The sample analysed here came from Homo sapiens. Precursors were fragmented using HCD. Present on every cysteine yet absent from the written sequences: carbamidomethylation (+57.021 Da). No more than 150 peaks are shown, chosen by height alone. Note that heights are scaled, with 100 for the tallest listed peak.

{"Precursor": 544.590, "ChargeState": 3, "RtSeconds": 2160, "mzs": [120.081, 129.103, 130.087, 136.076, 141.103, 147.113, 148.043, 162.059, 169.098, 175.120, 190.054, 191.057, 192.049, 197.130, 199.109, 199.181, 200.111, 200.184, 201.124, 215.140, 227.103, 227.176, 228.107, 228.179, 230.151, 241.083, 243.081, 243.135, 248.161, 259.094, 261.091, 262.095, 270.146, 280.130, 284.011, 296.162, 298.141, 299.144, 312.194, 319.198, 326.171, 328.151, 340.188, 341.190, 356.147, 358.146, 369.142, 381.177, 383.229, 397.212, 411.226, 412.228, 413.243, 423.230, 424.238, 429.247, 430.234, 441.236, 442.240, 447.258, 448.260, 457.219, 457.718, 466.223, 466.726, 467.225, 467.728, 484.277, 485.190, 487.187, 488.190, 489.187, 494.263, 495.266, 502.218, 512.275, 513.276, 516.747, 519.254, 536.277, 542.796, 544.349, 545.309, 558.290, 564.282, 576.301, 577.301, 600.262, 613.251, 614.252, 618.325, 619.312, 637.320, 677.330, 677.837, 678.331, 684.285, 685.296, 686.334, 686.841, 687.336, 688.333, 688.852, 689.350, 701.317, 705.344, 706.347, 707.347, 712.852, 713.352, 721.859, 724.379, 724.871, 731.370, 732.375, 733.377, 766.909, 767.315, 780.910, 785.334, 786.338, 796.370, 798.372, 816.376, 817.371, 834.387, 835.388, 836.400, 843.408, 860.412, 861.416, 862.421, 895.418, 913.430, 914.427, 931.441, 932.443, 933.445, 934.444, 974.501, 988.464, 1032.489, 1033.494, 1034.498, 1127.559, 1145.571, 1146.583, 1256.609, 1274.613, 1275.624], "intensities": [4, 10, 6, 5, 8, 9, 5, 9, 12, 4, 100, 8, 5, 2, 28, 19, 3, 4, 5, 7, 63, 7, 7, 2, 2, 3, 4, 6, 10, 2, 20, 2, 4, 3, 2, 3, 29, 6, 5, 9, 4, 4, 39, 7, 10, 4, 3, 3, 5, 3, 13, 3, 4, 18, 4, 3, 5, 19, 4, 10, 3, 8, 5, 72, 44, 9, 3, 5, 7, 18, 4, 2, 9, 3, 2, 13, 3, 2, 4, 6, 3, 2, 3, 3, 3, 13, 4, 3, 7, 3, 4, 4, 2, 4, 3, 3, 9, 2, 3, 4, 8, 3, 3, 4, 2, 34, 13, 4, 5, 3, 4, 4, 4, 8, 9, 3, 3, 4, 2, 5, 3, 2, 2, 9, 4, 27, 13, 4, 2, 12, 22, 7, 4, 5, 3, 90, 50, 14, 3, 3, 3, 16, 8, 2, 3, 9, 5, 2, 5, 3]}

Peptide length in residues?
Number of residues: 14.

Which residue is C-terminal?
The residue is lysine (K).

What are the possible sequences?
(ac)-M(ox)APELTPEEEQATK
ID confidence: high

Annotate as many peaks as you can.
ion	m/z
y1-H2O	129.103
y1-NH3	130.087
int AP-CO	141.103
y1	147.113
a1	162.059
int AP	169.098
b1	190.054
b1 13C	191.057
int LT-H2O	197.130
int TP	199.109
int TP 13C	200.111
int LT	215.140
int PE	227.103
int PE 13C	228.107
y2-H2O	230.151
int EE-H2O	241.083
b2-H2O	243.081
int EL	243.135
y2	248.161
int EE	259.094
b2	261.091
b2 13C	262.095
int APE-H2O	280.130
int APE	298.141
int APE 13C	299.144
int LTP	312.194
y3	319.198
int TPE	328.151
int PEL	340.188
int PEL 13C	341.190
int PEE	356.147
b3	358.146
int APEL	411.226
int APEL 13C	412.228
y4-H2O	429.247
y4-NH3	430.234
int PELT	441.236
int PELT 13C	442.240
y4	447.258
y4 13C	448.260
y8-H2O^2+	457.219
y8-H2O^2+ 13C	457.718
y8^2+	466.223
y8^2+ 13C	466.726
y8^2+ 13C2	467.225
y8^2+ 13C3	467.728
int PEEE	485.190
b4	487.187
b4 13C	488.190
y9^2+	516.747
b5-CH4SO	536.277
y5-H2O	558.290
y10-H2O^2+	564.282
y5	576.301
y5 13C	577.301
int PEEEQ	613.251
int PEEEQ 13C	614.252
b6-CH4SO	637.320
y12-H2O^2+	677.330
y12-H2O^2+ 13C	677.837
int PEEEQA	684.285
y12^2+	686.334
y12^2+ 13C	686.841
y6-H2O	687.336
y6-H2O 13C	688.333
b6	701.317
y6	705.344
y6 13C	706.347
y6 13C2	707.347
y13-H2O^2+	712.852
y13-H2O^2+ 13C	713.352
y13^2+	721.859
b7	798.372
y7-H2O	816.376
y7	834.387
y7 13C	835.388
y8-H2O	913.430
y8-H2O 13C	914.427
y8	931.441
y8 13C	932.443
y8 13C2	933.445
y8 13C3	934.444
y9	1032.489
y9 13C	1033.494
y9 13C2	1034.498
y10-H2O	1127.559
y10	1145.571
y10 13C	1146.583
y11-H2O	1256.609
y11	1274.613
y11 13C	1275.624

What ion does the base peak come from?
You are looking at b1 at m/z 190.054, which corresponds to the first residue (M), charge 1+.